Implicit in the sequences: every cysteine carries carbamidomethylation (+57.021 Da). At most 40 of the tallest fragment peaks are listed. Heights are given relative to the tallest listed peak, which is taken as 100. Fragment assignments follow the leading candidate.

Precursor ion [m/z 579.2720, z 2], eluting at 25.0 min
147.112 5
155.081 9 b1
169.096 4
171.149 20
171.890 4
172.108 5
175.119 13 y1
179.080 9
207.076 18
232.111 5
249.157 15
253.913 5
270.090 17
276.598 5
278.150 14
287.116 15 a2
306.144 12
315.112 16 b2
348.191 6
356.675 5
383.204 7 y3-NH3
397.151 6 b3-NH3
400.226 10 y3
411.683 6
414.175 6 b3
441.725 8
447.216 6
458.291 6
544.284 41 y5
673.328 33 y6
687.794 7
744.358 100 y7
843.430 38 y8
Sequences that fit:
  (+26.02)-QCVAEGSPQR (0.90)
Modifications: an acetaldehyde adduct on the N-terminus
Theoretical neutral mass: 1156.5295 Da
Error: -0.1 ppm
Matched intensity: 62%
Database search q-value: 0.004
Organism: Homo sapiens

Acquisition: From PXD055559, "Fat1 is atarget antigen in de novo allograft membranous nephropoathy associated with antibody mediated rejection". In terms of species, the sample is from Homo sapiens. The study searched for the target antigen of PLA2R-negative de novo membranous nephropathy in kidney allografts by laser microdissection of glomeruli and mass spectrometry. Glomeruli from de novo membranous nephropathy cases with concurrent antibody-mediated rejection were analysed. Experimental condition: material: kidney allograft glomeruli (laser-microdissected, FFPE). Digestion protease: trypsin. Source instrument: Q Exactive.